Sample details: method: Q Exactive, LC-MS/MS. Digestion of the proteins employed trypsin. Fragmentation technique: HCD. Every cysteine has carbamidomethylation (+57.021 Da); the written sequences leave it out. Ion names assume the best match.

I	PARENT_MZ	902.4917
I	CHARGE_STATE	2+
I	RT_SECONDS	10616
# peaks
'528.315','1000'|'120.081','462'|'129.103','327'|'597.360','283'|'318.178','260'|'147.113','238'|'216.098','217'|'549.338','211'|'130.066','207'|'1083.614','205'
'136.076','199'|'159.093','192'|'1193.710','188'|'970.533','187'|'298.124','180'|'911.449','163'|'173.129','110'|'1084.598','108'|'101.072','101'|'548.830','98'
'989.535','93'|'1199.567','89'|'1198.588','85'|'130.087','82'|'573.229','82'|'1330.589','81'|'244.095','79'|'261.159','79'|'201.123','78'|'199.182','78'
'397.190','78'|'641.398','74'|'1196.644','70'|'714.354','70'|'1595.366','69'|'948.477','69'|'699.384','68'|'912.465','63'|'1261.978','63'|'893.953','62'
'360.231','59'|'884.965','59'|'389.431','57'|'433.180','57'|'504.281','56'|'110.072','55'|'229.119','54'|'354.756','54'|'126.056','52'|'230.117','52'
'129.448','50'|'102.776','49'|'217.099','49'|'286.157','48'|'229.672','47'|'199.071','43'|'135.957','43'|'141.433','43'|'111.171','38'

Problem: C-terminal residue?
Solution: It is lysine (K).

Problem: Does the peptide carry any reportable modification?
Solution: No, there is none to report.

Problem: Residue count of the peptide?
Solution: 17 residues long.

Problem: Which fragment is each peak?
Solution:
mz,ion
101.072,a1
120.081,Imm-F
129.103,y1-H2O
130.087,y1-NH3
147.113,y1
173.129,internal SL-CO
199.071,b2-NH3
201.123,internal SL
216.098,b2
261.159,y2
318.178,y3
528.315,y5
641.398,y6
948.477,b9
970.533,y9
1083.614,y10

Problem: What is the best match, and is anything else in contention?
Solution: QSSFASLLNTNIPIGNK [99%]

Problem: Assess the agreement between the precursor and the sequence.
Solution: The m/z should be 902.4836 in theory, so the error is +9.0 ppm.

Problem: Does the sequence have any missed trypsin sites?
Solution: No missed cleavages.